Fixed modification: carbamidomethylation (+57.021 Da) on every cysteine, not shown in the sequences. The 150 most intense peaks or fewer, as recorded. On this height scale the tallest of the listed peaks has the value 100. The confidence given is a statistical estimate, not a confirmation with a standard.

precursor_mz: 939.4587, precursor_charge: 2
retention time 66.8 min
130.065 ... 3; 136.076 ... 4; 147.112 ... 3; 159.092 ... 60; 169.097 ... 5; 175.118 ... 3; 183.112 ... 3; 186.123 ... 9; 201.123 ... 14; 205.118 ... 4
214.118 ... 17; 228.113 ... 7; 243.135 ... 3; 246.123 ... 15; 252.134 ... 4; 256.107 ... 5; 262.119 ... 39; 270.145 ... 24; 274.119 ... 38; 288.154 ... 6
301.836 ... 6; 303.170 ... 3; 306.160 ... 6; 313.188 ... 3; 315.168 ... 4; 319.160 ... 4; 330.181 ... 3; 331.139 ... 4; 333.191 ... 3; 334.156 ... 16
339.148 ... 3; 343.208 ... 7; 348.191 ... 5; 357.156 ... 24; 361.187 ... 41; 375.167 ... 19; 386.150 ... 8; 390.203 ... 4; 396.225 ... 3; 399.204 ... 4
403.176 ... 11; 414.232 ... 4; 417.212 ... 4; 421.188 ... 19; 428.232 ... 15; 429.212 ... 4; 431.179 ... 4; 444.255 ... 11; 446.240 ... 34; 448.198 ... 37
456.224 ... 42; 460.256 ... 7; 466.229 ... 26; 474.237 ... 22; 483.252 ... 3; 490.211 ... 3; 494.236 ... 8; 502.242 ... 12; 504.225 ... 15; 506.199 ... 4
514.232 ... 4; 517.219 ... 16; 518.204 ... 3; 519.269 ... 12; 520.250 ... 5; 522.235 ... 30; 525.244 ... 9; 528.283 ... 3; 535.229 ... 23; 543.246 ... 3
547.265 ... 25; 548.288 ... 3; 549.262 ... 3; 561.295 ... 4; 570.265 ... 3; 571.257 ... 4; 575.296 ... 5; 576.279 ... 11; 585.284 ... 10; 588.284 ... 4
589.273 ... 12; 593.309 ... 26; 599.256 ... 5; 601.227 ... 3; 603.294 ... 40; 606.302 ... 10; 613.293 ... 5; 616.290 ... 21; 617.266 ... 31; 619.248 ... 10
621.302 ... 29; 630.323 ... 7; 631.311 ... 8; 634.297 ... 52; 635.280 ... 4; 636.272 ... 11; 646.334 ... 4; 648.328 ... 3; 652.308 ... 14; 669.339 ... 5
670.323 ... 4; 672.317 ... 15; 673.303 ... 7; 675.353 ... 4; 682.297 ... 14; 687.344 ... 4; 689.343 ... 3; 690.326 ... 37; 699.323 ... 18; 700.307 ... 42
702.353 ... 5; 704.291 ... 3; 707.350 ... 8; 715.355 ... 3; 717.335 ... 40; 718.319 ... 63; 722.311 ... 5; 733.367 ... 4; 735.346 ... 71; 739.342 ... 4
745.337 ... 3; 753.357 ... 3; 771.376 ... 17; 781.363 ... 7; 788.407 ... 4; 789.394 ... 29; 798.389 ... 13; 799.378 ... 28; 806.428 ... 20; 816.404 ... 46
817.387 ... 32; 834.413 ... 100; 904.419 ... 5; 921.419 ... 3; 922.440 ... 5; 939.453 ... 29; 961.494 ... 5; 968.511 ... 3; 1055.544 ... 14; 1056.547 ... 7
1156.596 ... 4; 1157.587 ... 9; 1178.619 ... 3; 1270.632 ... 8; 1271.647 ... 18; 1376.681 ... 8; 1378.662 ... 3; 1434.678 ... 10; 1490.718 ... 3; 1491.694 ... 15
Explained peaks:
175.12 y1+ +R
343.21 y3+ +PA
444.26 y4+ +T
968.51 y8+
1055.54 y9+ +S
528.28 y9++
1156.60 y10+ +T
1271.65 y11+ +N[Deamidated]
1491.69 y13+ +GY
201.12 b2+ +LS
722.31 b6+
1434.68 b12+
519.27 y9-H2O++
183.11 b2-H2O+
589.27 b5-H2O+
704.29 b6-H2O+
939.45 precursor++
136.08 imm. Y
159.09 imm. W
1056.55 y9+ 13C
Suggested sequence: LSWGYN[Deamidated]TSYYVVTPAR
Reliability: 0.40
Alternative assignments: other (0.60)

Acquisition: The origin of the sample is Sordaria macrospora. Conditions of this sample: strain: R19027 (wild type); genotype: wild type; genome: PRJNA391581; material: mycelium; time: 7 days; medium: BMM liquid medium; method: trypsin digestion, pH 8. Cleavage enzyme: trypsin.